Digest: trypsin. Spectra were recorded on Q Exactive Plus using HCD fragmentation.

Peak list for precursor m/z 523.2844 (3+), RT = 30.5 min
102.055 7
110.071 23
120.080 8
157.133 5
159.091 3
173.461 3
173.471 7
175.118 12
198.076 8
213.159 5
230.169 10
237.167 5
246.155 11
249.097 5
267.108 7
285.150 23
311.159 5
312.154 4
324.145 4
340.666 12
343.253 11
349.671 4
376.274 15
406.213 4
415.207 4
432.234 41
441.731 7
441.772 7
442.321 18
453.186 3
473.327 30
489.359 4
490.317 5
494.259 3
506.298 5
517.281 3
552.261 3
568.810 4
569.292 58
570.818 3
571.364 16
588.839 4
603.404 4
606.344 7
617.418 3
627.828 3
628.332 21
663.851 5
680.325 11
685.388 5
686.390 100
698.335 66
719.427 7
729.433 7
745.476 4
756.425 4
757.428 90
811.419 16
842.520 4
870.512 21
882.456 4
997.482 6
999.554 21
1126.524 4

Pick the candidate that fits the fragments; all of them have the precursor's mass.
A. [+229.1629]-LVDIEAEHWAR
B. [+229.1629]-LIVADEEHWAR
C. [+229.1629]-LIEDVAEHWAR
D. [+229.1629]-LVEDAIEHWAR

Answer: D
The counts of b and y ions that match are 13 for A, 11 for B, 11 for C and 21 for D.

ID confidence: firm, 99%
Fragment annotation: 686.390 [b4], 757.428 [b5], 698.335 [y5], 569.292 [y4], 432.234 [y3], 285.150 [y4^2+], 110.071 [imm(H)], 999.554 [b7], 870.512 [b6], 442.321 [b2], 571.364 [b3], 811.419 [y6], 175.118 [y1], 340.666 [y5-H2O^2+], 680.325 [y5-H2O], 343.253 [b1], 246.155 [y2], 230.169 [whole tag], 441.731 [y7^2+], 267.108 [int. EH], 729.433 [a5], 102.055 [imm(E)], 997.482 [y8], 249.097 [int. EH-H2O], 324.145 [int. HW], 406.213 [y6^2+], 882.456 [y7], 349.671 [y5^2+], 568.810 [b8^2+], 415.207 [y3-NH3], 1126.524 [y9], 842.520 [a6], 517.281 [precursor-H2O^3+], 453.186 [int. EHW], 159.091 [imm(W)], 552.261 [y4-NH3]